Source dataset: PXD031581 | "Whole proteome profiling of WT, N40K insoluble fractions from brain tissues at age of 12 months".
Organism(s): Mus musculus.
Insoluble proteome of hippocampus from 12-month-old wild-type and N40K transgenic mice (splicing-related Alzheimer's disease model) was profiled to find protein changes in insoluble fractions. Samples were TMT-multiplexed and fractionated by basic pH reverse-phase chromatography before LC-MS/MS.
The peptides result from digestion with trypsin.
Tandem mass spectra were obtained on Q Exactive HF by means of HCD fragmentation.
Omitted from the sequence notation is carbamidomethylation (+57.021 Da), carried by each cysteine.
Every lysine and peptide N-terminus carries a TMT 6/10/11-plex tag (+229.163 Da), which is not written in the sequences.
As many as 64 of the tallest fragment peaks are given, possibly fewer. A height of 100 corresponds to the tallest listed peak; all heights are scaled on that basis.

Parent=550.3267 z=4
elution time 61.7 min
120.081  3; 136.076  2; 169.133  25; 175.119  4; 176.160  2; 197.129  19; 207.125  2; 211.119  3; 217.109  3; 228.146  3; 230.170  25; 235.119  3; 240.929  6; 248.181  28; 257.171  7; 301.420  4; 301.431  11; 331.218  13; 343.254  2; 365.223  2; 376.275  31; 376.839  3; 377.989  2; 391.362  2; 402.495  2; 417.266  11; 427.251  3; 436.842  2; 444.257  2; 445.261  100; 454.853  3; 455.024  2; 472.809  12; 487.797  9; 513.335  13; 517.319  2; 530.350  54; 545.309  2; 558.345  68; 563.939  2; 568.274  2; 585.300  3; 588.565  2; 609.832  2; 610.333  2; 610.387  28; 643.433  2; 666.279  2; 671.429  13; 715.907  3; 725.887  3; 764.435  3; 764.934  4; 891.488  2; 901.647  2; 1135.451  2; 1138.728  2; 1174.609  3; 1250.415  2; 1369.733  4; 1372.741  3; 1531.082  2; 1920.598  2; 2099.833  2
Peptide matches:
  TNIIPVIEDARHPHK 99%
Modifications: only the fixed ones | Molecular formula: C93[13C]8H166N26[15N]2O26 | Calculated monoisotopic mass: 2197.2737 Da | Precursor mass error: +1.8 ppm | Protein's organism: Mus musculus | Order not fixed by the main ion series: V6-I7, A10-H12
Assigned peaks:
y(1): 376.275
y(2): 513.335
y(2) 2+: 257.171
y(3): 610.387
y(6) 2+: 487.797
y(7) 2+: 545.309
y(8) 2+: 609.832
y(10) 2+: 715.907
y(11) 2+: 764.435
b(1): 331.218
b(2): 445.261
b(3): 558.345
b(4): 671.429
b(2)-H2O: 427.251
a(2): 417.266
a(3): 530.350
a(4): 643.433
int. PV-CO: 169.133
int. PV: 197.129
int. HP-CO: 207.125
int. AR: 228.146
int. HP: 235.119
intact tag: 230.170
y(8) 2+ 13C: 610.333
y(11) 2+ 13C: 764.934